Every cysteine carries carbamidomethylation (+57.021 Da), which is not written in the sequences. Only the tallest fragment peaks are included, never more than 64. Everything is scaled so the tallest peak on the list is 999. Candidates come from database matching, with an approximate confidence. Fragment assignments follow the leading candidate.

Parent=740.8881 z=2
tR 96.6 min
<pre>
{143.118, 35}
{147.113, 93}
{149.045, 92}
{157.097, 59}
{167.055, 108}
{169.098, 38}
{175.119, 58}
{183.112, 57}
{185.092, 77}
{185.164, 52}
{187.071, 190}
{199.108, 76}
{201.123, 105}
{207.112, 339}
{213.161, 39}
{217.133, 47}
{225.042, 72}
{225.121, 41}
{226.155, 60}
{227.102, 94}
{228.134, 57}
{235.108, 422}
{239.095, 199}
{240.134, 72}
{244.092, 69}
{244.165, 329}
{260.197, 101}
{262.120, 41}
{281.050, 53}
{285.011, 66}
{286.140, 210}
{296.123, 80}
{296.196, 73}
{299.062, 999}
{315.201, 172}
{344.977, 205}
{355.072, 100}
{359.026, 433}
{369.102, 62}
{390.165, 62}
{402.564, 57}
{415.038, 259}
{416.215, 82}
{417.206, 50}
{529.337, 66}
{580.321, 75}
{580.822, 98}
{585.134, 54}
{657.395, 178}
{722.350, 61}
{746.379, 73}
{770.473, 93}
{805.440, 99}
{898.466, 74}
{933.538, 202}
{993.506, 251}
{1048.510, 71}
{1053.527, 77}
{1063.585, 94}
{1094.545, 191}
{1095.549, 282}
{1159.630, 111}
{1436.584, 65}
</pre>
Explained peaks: 147.11 y1; 244.17 y2; 529.34 y5; 657.40 y6; 770.47 y7; 933.54 y8; 1159.63 y10; 580.32 y10++; 235.11 b2; 226.16 y2-H2O; 207.11 a2; 390.17 internal PEY; 580.82 y10++ 13C
Top candidate: YASPEYIQATLPK - 0.99
Modifications: none
Molecular formula: C69H105N15O21
Monoisotopic mass: 1479.7609 Da
Explained intensity: 26%
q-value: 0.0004
Organism: Escherichia coli
Precursor neutral mass: 1479.762 Da

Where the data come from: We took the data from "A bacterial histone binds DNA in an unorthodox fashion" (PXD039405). Recorded for this sample: organism: Bdellovibrio bacteriovorus; material: cells; extract: whole cell extract; method: Q Exactive, HCD, 120 min gradient. enzyme=trypsin. Fragmentation = HCD.